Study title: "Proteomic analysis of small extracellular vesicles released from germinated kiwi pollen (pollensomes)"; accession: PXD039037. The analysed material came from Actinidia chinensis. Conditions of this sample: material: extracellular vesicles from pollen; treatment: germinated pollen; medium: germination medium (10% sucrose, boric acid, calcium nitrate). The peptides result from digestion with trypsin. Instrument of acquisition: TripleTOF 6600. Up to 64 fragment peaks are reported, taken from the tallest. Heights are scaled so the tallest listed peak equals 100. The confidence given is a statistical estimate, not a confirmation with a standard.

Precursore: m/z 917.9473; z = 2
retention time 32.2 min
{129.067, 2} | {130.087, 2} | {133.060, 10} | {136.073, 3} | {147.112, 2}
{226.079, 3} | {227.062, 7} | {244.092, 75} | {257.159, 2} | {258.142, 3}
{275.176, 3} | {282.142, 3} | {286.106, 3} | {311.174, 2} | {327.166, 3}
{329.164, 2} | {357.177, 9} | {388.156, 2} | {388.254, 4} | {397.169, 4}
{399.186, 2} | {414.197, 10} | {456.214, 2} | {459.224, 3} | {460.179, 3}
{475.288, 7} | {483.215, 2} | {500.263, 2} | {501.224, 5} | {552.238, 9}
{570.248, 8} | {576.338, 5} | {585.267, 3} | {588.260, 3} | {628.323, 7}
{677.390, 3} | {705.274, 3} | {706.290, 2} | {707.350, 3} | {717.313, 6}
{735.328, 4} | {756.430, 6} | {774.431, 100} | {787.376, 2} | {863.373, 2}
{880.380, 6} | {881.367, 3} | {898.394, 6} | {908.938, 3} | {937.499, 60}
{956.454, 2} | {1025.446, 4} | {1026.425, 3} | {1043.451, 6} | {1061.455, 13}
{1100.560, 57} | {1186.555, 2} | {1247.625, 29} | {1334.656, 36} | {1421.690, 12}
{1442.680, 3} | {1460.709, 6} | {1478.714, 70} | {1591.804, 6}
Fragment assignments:
- 147.112: y1 +K
- 275.176: y2 +Q
- 388.254: y3 +L
- 475.288: y4 +S
- 576.338: y5 +T
- 677.390: y6 +T
- 774.431: y7 +P
- 937.499: y8 +Y
- 1100.560: y9 +Y
- 1247.625: y10 +F
- 1334.656: y11 +S
- 1421.690: y12 +S
- 1478.714: y13 +G
- 1591.804: y14 +I
- 244.092: b2 +DQ
- 357.177: b3 +I
- 414.197: b4 +G
- 501.224: b5 +S
- 588.260: b6 +S
- 735.328: b7 +F
- 898.394: b8 +Y
- 1061.455: b9 +Y
- 130.087: y1-17
- 257.159: y2-18
- 258.142: y2-17
- 756.430: y7-18
- 1460.709: y13-18
- 226.079: b2-18
- 397.169: b4-17
- 483.215: b5-18
- 570.248: b6-18
- 717.313: b7-18
- 880.380: b8-18
- 881.367: b8-17
- 1043.451: b9-18
- 908.938: parent-18(2+)
- 136.073: immonium Y
Best hit: DQIGSSFYYPTTSLQK
Confidence: confident, 99%
Elemental formula: C83H123N19O28
Monoisotopic mass: 1833.8785 Da
Intensity explained: 86%
Backbone bonds with an ion: 14 of 15
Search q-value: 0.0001
Order taken from the database: D1-Q2